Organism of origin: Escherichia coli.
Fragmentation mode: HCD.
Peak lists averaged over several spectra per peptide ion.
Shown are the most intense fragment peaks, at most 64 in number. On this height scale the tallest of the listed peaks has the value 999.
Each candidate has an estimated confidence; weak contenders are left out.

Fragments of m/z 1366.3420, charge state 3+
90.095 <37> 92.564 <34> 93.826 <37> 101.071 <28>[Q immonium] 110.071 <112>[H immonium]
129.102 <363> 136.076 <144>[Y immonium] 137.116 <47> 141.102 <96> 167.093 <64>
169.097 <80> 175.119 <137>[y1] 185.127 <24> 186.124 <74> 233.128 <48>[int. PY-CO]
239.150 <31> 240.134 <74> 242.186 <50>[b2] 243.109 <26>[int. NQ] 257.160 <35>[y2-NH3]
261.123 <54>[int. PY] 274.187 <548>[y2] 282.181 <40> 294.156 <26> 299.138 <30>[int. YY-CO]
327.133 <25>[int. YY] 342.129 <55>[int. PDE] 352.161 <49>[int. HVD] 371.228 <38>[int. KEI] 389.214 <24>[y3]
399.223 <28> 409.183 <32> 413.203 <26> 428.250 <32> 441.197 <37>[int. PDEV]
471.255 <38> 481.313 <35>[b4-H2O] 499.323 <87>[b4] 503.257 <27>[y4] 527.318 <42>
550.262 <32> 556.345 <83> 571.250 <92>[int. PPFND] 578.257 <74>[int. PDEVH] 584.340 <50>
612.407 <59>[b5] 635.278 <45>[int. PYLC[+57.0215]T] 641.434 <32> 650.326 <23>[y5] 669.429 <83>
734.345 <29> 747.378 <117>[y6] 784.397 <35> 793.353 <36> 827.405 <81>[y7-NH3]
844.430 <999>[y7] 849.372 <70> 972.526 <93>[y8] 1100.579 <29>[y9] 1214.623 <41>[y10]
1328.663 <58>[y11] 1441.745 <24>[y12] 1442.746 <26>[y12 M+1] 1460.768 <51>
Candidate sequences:
1. LKKEIPDEVHVDPYLC[+57.0215]TYYYEINNQKPPFNDVR - 0.90
PTMs: carbamidomethylation on C16; Molecular formula: C187H278N46O56S; Calculated mass: 4096.0041 Da; Explained intensity: 66%; Backbone bonds with an ion: 15 of 32; Protein match: Periplasmic oligopeptide-binding protein OppA (oppA, P23843); Protein positions: 282-314; Species: Escherichia coli; Stretches of unproven order: L1-K2, K3-E4, P6-E21